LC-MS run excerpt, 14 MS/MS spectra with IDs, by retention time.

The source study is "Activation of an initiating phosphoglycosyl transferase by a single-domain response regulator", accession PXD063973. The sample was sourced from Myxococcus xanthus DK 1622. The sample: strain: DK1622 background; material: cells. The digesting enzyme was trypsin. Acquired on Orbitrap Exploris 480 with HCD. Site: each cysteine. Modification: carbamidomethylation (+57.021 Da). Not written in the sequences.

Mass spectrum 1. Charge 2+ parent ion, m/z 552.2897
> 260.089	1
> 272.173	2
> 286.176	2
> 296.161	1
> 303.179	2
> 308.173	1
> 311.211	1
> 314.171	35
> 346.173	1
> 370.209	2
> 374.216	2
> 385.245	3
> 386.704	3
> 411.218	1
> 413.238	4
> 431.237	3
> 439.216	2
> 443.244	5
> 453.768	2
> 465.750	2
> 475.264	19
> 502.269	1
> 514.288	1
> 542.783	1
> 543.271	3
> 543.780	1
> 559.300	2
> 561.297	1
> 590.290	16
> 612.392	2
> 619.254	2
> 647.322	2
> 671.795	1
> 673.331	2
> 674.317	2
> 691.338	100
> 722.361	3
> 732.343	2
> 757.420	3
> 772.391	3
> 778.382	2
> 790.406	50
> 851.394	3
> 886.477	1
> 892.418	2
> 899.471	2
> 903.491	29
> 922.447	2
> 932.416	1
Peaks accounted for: 374.216 [y3 +QAR], 475.264 [y4 +T], 590.290 [y5 +D], 691.338 [y6 +T], 346.173 [y6 2+], 790.406 [y7 +V], 903.491 [y8 +L], 314.171 [b3 +AEL], 413.238 [b4 +V], 514.288 [b5 +T], 673.331 [y6-H2O], 674.317 [y6-NH3], 772.391 [y7-H2O], 386.704 [y7-H2O 2+], 443.244 [y8-H2O 2+], 296.161 [b3-H2O], 286.176 [a3], 385.245 [a4], 543.780 [parent-NH3 2+]
Matches:
* AELVTDTQAR (confidence 99%)
Mods: none | Molecular formula: C45H78N14O18 | Source protein: Membrane protein (MXAN_5028, Q1D2E0)

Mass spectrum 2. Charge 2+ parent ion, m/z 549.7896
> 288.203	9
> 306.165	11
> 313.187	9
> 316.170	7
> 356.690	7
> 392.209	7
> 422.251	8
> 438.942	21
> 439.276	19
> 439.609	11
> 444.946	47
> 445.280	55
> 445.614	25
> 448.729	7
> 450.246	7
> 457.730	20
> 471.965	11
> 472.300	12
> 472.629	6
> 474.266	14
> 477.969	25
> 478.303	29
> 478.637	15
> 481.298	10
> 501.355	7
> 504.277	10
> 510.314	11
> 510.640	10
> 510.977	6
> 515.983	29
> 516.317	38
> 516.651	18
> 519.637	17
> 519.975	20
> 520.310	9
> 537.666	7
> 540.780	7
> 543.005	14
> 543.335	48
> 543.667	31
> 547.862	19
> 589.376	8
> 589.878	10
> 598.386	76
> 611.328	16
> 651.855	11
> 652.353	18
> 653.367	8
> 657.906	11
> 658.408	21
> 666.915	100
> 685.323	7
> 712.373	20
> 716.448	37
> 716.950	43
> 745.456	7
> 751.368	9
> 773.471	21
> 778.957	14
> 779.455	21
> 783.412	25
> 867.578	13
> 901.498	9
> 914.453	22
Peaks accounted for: 288.203 [y2 +LR], 474.266 [y4 +GE], 611.328 [y5 +H], 306.165 [y5 2+], 712.373 [y6 +T], 356.690 [y6 2+], 783.412 [y7 +A], 392.209 [y7 2+], 914.453 [y8 +M], 457.730 [y8 2+], 316.170 [b3 +ALM], 448.729 [y8-H2O 2+], 540.780 [parent-H2O 2+]
Matches:
* ALMATHGELR (confidence 90%)
Mods: none | Molecular formula: C46H79N15O14S | Source protein: Long-chain-fatty-acid CoA ligase (MXAN_1528, Q1DC43)

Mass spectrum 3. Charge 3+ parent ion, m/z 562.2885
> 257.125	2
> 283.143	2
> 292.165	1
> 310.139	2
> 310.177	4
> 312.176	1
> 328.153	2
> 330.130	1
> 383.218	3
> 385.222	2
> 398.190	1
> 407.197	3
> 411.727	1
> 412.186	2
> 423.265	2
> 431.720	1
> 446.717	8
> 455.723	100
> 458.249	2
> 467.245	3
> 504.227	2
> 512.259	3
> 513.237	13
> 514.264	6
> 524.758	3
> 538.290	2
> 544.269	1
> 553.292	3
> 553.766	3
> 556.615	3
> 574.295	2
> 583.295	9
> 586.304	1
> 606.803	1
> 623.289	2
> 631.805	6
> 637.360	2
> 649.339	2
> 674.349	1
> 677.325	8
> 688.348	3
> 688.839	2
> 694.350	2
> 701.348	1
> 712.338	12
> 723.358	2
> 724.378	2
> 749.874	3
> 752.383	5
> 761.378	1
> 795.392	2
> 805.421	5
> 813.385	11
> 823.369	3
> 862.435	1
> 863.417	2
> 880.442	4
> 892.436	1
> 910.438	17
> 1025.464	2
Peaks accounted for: 310.177 [y2 +YK], 423.265 [y3 +I], 538.290 [y4 +D], 637.360 [y5 +V], 752.383 [y6 +D], 880.442 [y7 +Q], 586.304 [y9 2+ +YK], 385.222 [b3 +LRD], 514.264 [b4 +E], 677.325 [b5 +Y], 805.421 [b6 +K], 467.245 [b7 2+ +Q], 524.758 [b8 2+ +D], 574.295 [b9 2+ +V], 631.805 [b10 2+ +D], 688.348 [b11 2+ +I], 292.165 [y2-H2O], 862.435 [y7-H2O], 863.417 [y7-NH3], 431.720 [y7-H2O 2+], 623.289 [b10-NH3 2+], 556.615 [parent-NH3 3+], 330.130 [int DVD]
Matches:
* LRDEYKQDVDIYK (confidence 99%)
Mods: none | Molecular formula: C75H117N19O25 | Source protein: Carboxyl transferase domain protein (MXAN_3759, Q1D5Y2)

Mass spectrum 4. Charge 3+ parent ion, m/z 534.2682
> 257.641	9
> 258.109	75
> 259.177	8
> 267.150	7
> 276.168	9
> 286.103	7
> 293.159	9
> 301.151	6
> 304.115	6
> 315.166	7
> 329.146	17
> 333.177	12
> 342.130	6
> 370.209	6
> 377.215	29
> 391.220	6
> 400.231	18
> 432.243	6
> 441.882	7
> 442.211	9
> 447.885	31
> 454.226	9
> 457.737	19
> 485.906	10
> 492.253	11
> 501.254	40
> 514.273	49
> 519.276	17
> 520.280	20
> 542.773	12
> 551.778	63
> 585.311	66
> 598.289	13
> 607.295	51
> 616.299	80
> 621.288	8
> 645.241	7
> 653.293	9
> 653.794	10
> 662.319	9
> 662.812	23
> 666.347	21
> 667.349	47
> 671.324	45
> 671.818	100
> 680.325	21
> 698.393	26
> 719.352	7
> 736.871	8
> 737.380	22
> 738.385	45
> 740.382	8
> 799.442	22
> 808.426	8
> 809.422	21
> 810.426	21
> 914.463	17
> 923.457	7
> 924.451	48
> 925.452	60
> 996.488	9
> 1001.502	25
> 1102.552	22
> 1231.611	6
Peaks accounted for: 276.168 [y2 +TR], 377.215 [y3 +T], 514.273 [y4 +H], 257.641 [y4 2+], 585.311 [y5 +A], 293.159 [y5 2+], 698.393 [y6 +L], 799.442 [y7 +T], 914.463 [y8 +D], 457.737 [y8 2+], 1001.502 [y9 +S], 501.254 [y9 2+], 1102.552 [y10 +T], 551.778 [y10 2+], 616.299 [y11 2+ +E], 680.325 [y12 2+ +Q], 736.871 [y13 2+ +L], 370.209 [b4], 391.220 [y7-H2O 2+], 492.253 [y9-H2O 2+], 542.773 [y10-H2O 2+], 607.295 [y11-H2O 2+], 671.324 [y12-H2O 2+], 671.818 [y12-NH3 2+], 258.109 [int QE], 286.103 [int TSD-H2O], 304.115 [int TSD]
Matches:
* GALQETSDTLAHTTR (confidence 99%)
Mods: none | Molecular formula: C65H109N21O26 | Source protein: Adventurous-gliding motility protein Z (aglZ, Q1D823)
Looks chimeric with: AANAAFSVEGK (2+, m/z 532.77): 333.177 [y3], 432.243 [y4], 519.276 [y5], 666.347 [y6], 737.380 [y7], 808.426 [y8]

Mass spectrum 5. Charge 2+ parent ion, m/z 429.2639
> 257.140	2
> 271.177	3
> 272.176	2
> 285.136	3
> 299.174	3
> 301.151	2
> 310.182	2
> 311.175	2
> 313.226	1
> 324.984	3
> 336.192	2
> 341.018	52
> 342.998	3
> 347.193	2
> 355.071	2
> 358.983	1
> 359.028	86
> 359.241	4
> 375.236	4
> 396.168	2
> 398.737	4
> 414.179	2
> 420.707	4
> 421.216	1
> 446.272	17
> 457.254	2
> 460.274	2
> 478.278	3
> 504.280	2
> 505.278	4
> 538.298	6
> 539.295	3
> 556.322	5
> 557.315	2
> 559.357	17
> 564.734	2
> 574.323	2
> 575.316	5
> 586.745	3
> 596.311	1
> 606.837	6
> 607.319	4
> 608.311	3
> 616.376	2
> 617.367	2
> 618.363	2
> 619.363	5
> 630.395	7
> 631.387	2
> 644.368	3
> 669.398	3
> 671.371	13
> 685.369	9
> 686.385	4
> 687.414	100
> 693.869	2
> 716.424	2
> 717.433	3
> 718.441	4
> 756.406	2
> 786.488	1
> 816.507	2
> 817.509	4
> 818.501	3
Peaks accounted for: 359.241 [y3 +LAR], 446.272 [y4 +S], 559.357 [y5 +L], 630.395 [y6 +A], 687.414 [y7 +G], 786.488 [y8 +V], 299.174 [b4], 271.177 [y5-H2O 2+], 669.398 [y7-H2O]
Matches:
* AVGALSLAR (confidence 99%)
Mods: none | Molecular formula: C37H68N12O11 | Source protein: Acyltransferase (MXAN_4028, Q1D566)
Looks chimeric with: HFEVSMVRPNA (3+, m/z 429.55): 285.136 [b2], 301.151 [y3], 414.179 [b3], 457.254 [y4], 556.322 [y5]

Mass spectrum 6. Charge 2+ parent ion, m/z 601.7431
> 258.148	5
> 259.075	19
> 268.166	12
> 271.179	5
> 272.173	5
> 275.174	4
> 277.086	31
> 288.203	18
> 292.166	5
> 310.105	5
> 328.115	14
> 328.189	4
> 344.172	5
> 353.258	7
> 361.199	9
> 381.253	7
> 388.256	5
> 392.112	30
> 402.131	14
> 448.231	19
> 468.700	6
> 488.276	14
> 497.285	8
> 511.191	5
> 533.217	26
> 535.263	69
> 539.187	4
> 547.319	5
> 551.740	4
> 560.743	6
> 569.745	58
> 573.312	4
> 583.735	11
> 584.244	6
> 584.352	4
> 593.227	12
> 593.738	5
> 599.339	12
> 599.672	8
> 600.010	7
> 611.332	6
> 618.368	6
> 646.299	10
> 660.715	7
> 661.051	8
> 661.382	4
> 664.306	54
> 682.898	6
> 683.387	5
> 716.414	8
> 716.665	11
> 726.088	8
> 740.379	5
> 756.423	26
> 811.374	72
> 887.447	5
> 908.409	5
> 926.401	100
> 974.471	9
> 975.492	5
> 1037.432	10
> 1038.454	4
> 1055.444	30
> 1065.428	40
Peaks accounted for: 361.199 [y2 +WR], 448.231 [y3 +S], 535.263 [y4 +S], 664.306 [y5 +E], 811.374 [y6 +F], 926.401 [y7 +D], 1055.444 [y8 +E], 277.086 [b2 +M(ox)E], 392.112 [b3 +D], 344.172 [y2-NH3], 646.299 [y5-H2O], 1037.432 [y8-H2O], 259.075 [b2-H2O], 328.115 [b3-CH4SO], 569.745 [parent-CH4SO 2+], 593.227 [parent-NH3 2+]
Matches:
* M(ox)EDFESSWR (confidence 99%)
Mods: oxidation on M1 | Molecular formula: C51H71N13O19S | Source protein: Propionyl-CoA carboxylase, alpha subunit (pccA, Q1DDA2)

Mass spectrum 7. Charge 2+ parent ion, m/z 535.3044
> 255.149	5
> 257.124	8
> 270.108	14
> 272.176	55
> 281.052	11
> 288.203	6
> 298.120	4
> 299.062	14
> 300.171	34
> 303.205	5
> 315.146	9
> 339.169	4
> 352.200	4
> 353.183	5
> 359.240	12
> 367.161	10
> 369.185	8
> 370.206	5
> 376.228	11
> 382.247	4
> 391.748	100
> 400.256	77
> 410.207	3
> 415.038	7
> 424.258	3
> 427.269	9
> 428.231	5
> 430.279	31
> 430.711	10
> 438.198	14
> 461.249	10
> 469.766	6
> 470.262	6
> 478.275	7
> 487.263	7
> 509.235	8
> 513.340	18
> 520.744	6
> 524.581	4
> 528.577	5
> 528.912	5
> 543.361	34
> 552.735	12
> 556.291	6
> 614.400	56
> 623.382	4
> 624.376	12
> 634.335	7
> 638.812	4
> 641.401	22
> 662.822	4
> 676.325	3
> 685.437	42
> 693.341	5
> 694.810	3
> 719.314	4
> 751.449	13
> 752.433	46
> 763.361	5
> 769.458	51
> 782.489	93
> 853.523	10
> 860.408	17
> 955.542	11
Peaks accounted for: 288.203 [y2 +LR], 359.240 [y3 +A], 430.279 [y4 +A], 543.361 [y5 +L], 614.400 [y6 +A], 685.437 [y7 +A], 782.489 [y8 +P], 391.748 [y8 2+], 853.523 [y9 +A], 427.269 [y9 2+], 270.108 [b3-H2O], 367.161 [b4-H2O], 438.198 [b5-H2O], 509.235 [b6-H2O], 424.258 [int PAALA]
Matches:
* ESAPAALAALR (confidence 99%)
Mods: none | Molecular formula: C46H80N14O15

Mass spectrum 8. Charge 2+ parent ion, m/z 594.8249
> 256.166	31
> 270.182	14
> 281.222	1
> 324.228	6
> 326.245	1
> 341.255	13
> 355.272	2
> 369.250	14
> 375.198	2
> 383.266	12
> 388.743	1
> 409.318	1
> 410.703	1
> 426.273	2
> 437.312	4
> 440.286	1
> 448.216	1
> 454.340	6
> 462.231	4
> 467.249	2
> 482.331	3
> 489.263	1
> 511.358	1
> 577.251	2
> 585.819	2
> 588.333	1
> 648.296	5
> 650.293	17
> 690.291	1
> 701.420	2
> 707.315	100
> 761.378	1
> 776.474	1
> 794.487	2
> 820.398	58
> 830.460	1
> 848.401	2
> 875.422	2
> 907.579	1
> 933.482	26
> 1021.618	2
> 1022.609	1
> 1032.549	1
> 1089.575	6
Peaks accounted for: 375.198 [y3 +AER], 462.231 [y4 +S], 650.293 [y6 +GM], 707.315 [y7 +G], 820.398 [y8 +L], 410.703 [y8 2+], 933.482 [y9 +L], 467.249 [y9 2+], 1032.549 [y10 +V], 1089.575 [y11 +G], 256.166 [b3 +VGV], 369.250 [b4 +L], 482.331 [b5 +L], 690.291 [y7-NH3], 341.255 [a4], 454.340 [a5], 585.819 [parent-H2O 2+], 270.182 [int GVL], 326.245 [int VLL], 383.266 [int GVLL]
Matches:
* VGVLLGGMSAER (confidence 99%)
Mods: none | Molecular formula: C50H89N15O16S | Source protein: D-alanine--D-alanine ligase (ddl, Q1D0T3)

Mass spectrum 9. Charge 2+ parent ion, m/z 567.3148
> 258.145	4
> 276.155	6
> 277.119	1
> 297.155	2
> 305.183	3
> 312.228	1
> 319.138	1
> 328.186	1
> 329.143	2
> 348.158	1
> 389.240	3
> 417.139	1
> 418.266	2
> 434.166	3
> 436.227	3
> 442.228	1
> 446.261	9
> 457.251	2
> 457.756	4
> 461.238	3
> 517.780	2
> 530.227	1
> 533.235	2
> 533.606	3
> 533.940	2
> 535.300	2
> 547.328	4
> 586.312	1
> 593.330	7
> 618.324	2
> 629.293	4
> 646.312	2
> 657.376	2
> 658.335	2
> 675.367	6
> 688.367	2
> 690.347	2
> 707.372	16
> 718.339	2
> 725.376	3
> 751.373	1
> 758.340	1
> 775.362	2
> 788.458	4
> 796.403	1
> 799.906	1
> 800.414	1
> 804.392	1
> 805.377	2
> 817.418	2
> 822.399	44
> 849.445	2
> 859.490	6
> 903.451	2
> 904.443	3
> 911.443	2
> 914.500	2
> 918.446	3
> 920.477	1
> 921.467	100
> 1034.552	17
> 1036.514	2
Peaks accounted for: 276.155 [y2 +EK], 389.240 [y3 +I], 446.261 [y4 +G], 593.330 [y5 +F], 707.372 [y6 +N], 822.399 [y7 +D], 921.467 [y8 +V], 461.238 [y8 2+], 1034.552 [y9 +L], 517.780 [y9 2+], 312.228 [b3 +VLV], 688.367 [b6 +DNF], 258.145 [y2-H2O], 690.347 [y6-NH3], 804.392 [y7-H2O], 805.377 [y7-NH3], 903.451 [y8-H2O], 904.443 [y8-NH3], 319.138 [int NFG], 328.186 [int LVD], 329.143 [int VDN], 434.166 [int DNFG], 442.228 [int LVDN]
Matches:
* VLVDNFGIEK (confidence 99%)
Mods: none | Molecular formula: C52H84N12O16 | Source protein: Glyceraldehyde-3-phosphate dehydrogenase (gapA, Q1D8J1)

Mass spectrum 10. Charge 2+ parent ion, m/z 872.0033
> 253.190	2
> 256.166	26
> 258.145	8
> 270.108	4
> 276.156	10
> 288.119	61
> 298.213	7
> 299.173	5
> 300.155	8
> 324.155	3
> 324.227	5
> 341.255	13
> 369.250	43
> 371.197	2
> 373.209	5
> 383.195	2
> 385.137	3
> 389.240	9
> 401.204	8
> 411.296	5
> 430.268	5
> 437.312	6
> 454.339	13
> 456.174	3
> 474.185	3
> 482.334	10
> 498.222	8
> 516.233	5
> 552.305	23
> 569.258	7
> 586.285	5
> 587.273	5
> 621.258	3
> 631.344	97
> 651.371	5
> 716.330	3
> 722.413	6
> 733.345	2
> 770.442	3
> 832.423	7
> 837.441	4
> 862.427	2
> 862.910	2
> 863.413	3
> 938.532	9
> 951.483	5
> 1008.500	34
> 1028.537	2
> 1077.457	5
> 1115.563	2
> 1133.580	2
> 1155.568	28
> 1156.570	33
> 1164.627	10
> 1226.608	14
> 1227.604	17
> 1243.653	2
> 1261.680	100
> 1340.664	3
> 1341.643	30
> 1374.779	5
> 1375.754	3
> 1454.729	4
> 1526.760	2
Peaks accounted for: 430.268 [y4], 770.442 [y8], 938.532 [y10 +PA], 1164.627 [y12 +PE], 1261.680 [y13 +P], 631.344 [y13 2+], 256.166 [b3 +LAA], 369.250 [b4 +L], 482.334 [b5 +L], 341.255 [a4], 454.339 [a5], 298.213 [int ALL], 324.155 [int PPE], 324.227 [int LLP]
Matches:
* LAALLPPEPAPTAAPVSK (confidence 90%)
Mods: none | Molecular formula: C81H135N19O23 | Source protein: Glycosyl transferase, group 1 (MXAN_2992, Q1D822)
Looks chimeric with: SEALNAFGNDAVYIEK (2+, m/z 870.93): 276.156 [y2], 288.119 [b3], 389.240 [y3], 401.204 [b4], 552.305 [y4], 586.285 [b6], 651.371 [y5], 722.413 [y6], 837.441 [y7], 951.483 [y8], 1008.500 [y9], 1155.568 [y10], 1226.608 [y11]

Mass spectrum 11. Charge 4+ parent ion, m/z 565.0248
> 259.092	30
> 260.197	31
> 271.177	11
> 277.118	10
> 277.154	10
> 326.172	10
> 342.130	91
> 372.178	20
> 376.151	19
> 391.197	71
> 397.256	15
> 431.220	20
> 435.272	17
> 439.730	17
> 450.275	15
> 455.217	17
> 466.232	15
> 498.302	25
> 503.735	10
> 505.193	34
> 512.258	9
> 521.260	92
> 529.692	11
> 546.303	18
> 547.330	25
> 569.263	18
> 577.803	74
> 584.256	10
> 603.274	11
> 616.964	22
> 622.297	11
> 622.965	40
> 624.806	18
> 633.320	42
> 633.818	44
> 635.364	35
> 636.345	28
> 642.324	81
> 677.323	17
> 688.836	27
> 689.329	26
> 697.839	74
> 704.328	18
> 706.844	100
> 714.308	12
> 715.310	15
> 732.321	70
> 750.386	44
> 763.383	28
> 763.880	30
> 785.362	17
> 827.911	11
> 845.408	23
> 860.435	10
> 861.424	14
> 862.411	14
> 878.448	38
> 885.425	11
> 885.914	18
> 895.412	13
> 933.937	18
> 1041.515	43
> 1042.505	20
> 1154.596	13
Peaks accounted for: 260.197 [y2 +IK], 397.256 [y3 +H], 498.302 [y4 +T], 635.364 [y5 +H], 750.386 [y6 +D], 878.448 [y7 +Q], 439.730 [y7 2+], 1041.515 [y8 +Y], 521.260 [y8 2+], 1154.596 [y9 +L], 577.803 [y9 2+], 642.324 [y10 2+ +E], 706.844 [y11 2+ +E], 763.383 [y12 2+ +L], 827.911 [y13 2+ +E], 885.425 [y14 2+ +D], 933.937 [y15 2+ +P], 622.965 [y15 3+], 677.323 [y16 3+ +Y], 391.197 [b3 +NIY], 603.274 [b5 +PD], 732.321 [b6 +E], 845.408 [b7 +L], 704.328 [b17 3+], 860.435 [y7-H2O], 861.424 [y7-NH3], 431.220 [y7-NH3 2+], 512.258 [y8-H2O 2+], 633.320 [y10-H2O 2+], 633.818 [y10-NH3 2+], 697.839 [y11-H2O 2+], 714.308 [b6-H2O], 259.092 [int EE], 277.154 [int IY], 342.130 [int PDE], 372.178 [int ELE], 376.151 [int YPD], 455.217 [int PDEL], 505.193 [int YPDE], 584.256 [int PDELE], 763.880 [y12 2+ iso1]
Matches:
* NIYPDELEELYQDHTHIK (confidence 99%)
Mods: none | Molecular formula: C101H149N25O34 | Source protein: Long-chain-fatty-acid CoA ligase (MXAN_1528, Q1DC43)

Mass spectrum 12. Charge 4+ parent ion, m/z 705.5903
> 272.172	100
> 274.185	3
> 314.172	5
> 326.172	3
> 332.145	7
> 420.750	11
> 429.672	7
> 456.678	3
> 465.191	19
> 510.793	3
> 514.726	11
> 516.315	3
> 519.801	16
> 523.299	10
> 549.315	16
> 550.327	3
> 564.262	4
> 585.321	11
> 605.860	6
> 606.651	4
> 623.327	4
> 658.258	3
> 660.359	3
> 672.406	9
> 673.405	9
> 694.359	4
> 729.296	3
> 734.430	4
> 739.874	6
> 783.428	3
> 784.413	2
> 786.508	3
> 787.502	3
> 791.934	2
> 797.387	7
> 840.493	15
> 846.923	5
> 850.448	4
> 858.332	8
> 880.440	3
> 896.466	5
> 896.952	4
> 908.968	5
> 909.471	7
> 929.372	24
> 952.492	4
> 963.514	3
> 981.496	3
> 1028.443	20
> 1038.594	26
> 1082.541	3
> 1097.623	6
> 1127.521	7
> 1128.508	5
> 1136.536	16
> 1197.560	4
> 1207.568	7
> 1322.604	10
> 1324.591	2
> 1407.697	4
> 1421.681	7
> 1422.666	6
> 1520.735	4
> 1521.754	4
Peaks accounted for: 272.172 [y2 +PR], 623.327 [y5 +HVD], 694.359 [y6 +A], 880.440 [y7 +W], 981.496 [y8 +T], 1082.541 [y9 +T], 1197.560 [y10 +D], 1407.697 [y12 +PL], 739.874 [y13 2+ +A], 797.387 [y14 2+ +D], 846.923 [y15 2+ +V], 896.466 [y16 2+ +V], 658.258 [b6], 729.296 [b7 +A], 858.332 [b8 +E], 429.672 [b8 2+], 929.372 [b9 +A], 465.191 [b9 2+], 1028.443 [b10 +V], 514.726 [b10 2+], 1127.521 [b11 +V], 564.262 [b11 2+], 456.678 [b9-NH3 2+], 1324.591 [b13-NH3], 314.172 [int VVD], 326.172 [int PLD]
Matches:
* YGHDNAAEAVVVDAPLDTTWAHVDPR (confidence 99%)
Mods: none | Molecular formula: C124H183N35O41 | Source protein: Methyltransferase type 12 domain-containing protein (MXAN_4620, Q1D3I5)
Looks chimeric with: LDTAHVVNLGSEDGTVIPLGAVHPPPGR (4+, m/z 705.38): 523.299 [y5], 660.359 [y6], 850.448 [b8], 1097.623 [y11]

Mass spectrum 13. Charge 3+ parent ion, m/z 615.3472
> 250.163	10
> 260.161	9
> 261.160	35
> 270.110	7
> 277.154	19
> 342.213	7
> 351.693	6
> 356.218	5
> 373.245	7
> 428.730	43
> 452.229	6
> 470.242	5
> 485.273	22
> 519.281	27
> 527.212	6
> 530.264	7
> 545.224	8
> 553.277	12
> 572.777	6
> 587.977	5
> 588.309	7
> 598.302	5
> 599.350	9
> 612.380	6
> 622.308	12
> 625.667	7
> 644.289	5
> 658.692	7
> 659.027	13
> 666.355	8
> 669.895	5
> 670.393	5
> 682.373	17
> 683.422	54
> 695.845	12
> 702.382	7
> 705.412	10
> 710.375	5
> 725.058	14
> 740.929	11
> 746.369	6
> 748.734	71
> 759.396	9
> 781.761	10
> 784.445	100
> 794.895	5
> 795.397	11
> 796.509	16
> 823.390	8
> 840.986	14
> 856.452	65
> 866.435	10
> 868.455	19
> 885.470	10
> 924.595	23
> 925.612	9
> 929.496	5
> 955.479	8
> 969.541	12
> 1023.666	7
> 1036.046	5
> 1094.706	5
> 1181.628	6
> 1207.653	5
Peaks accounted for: 683.422 [y7], 342.213 [y7 2+], 796.509 [y8 +I], 924.595 [y9 +K], 1023.666 [y10 +V], 1094.706 [y11 +A], 612.380 [y12 2+ +E], 669.895 [y13 2+ +D], 705.412 [y14 2+ +A], 740.929 [y15 2+ +A], 784.445 [y16 2+ +S], 840.986 [y17 2+ +L], 277.154 [b2 +YL], 670.393 [y13 2+ iso1]
Matches:
* YLSAADEAVKIPLGLGAR (confidence 99%)
Mods: none | Molecular formula: C83H138N22O25 | Source protein: DAC domain-containing protein (MXAN_3199, Q1D7H3)
Looks chimeric with: RLSLEPGDLAELTYGGR (3+, m/z 616.33): 452.229 [y4], 553.277 [y5], 599.350 [b5], 666.355 [y6], 795.397 [y7], 866.435 [y8], 868.455 [b8]

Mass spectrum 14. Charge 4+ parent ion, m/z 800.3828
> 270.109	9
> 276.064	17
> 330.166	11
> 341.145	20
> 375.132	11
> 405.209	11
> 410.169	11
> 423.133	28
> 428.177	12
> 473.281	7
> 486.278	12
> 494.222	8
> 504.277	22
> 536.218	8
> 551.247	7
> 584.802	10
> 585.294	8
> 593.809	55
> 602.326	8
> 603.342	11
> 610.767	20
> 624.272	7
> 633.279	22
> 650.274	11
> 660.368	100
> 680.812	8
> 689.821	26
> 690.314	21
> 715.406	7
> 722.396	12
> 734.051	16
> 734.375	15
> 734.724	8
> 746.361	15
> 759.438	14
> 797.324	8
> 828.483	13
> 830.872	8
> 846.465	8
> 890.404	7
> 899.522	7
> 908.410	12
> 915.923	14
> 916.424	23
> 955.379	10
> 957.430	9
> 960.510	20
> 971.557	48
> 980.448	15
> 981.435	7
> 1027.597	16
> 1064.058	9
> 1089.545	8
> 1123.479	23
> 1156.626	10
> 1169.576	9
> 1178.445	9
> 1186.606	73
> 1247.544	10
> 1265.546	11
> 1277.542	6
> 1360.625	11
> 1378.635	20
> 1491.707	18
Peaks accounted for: 405.209 [y3 +TER], 504.277 [y4 +V], 603.342 [y5 +V], 660.368 [y6 +G], 759.438 [y7 +V], 846.465 [y8 +S], 960.510 [y9 +N], 1089.545 [y10 +E], 1186.606 [y11 +P], 593.809 [y11 2+], 908.410 [b8], 1265.546 [b11 +PME], 633.279 [b11 2+], 1378.635 [b12 +L], 689.821 [b12 2+], 1491.707 [b13 +L], 746.361 [b13 2+], 957.430 [b16 2+ +FCD], 1169.576 [y11-NH3], 584.802 [y11-H2O 2+], 585.294 [y11-NH3 2+], 890.404 [b8-H2O], 494.222 [b9-H2O 2+], 1247.544 [b11-H2O], 624.272 [b11-H2O 2+], 1360.625 [b12-H2O], 680.812 [b12-H2O 2+], 330.166 [a3], 276.064 [int CD], 341.145 [int PEN], 375.132 [int CDV], 423.133 [int FCD], 428.177 [int PENS], 536.218 [int LFCD]
Matches:
* EIDGQVHEPMELLFCDVPENSVGVVTER (confidence 99%)
Mods: only the fixed ones | Molecular formula: C137H216N36O48S2 | Source protein: Large ribosomal subunit assembly factor BipA (typA, Q1D6Z7)